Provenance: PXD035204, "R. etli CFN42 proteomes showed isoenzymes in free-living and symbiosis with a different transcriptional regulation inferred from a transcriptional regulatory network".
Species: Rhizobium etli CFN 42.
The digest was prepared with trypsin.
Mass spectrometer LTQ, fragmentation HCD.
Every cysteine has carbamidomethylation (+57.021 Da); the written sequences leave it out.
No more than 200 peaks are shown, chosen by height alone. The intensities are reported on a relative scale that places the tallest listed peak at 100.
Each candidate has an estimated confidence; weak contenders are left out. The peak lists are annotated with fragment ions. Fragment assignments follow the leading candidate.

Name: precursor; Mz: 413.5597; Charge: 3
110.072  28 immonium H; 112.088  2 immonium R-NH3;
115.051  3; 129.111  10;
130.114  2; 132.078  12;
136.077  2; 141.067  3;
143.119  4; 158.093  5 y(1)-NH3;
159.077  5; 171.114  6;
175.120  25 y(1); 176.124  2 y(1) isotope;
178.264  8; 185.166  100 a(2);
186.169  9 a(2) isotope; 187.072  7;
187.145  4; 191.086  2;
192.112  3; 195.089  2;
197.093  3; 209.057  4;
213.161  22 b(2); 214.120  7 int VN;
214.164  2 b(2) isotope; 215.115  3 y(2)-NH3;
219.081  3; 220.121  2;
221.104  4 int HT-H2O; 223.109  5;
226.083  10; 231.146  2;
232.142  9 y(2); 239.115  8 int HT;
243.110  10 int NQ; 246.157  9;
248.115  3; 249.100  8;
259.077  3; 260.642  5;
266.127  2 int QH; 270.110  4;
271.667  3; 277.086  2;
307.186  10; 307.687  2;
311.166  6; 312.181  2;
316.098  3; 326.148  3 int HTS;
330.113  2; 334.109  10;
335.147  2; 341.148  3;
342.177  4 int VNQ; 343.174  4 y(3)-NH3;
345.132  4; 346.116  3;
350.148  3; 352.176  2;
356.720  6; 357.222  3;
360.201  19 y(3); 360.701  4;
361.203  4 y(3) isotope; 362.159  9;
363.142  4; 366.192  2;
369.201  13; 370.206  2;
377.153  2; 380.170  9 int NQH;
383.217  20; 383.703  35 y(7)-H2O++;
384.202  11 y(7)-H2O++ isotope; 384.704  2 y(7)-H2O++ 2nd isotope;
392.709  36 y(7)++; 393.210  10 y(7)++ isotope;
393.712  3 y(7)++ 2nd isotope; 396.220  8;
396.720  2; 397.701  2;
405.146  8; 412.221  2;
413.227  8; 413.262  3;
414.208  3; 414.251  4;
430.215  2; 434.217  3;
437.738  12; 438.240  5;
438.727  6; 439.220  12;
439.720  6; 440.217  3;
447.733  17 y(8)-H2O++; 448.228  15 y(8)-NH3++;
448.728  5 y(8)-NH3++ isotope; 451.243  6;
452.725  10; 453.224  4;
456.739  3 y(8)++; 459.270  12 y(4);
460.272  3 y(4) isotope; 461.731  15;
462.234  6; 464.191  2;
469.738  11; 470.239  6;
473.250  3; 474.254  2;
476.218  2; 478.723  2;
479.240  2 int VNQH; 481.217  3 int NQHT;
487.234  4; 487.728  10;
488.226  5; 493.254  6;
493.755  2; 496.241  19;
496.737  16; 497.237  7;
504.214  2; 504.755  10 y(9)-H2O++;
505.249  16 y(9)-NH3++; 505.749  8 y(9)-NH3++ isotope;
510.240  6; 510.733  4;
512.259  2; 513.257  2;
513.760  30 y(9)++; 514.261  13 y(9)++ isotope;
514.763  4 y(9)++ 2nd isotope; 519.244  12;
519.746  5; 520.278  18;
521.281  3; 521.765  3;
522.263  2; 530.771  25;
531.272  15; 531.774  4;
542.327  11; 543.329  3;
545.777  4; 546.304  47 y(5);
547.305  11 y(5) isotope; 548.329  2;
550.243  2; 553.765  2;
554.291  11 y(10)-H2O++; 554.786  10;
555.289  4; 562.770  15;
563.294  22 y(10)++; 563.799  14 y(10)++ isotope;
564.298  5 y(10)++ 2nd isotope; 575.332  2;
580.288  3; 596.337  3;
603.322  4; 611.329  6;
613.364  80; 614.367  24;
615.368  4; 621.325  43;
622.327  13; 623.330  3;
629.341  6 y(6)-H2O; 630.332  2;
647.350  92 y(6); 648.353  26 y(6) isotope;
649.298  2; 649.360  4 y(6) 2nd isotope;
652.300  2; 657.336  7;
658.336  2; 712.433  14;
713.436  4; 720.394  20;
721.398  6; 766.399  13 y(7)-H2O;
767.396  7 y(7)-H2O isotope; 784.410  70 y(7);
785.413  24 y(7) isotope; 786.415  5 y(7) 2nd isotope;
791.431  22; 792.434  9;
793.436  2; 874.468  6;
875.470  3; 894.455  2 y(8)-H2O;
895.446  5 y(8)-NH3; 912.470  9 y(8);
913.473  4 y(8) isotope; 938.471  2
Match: IVNQHTSVQGR
Match confidence: 99%
PTMs: none | Molecular formula: C51H87N19O17 | Calculated mass: 1237.6527 Da | Error: +3.7 ppm | Cleavages seen: 10 of 10 | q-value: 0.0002 | Protein match: Uncharacterized protein (RHE_CH01015, Q2KBG1) | Position in protein: 124-134 | Protein's organism: Rhizobium etli
Further peaks fit a co-eluting peptide: IGEM(ox)AVTHHAR (3+), giving 171.114: b(2) | 246.157: y(2) | 383.217: y(3) | 520.278: y(4) | 621.325: y(5) | 720.394: y(6) | 791.431: y(7) | 938.471: y(8)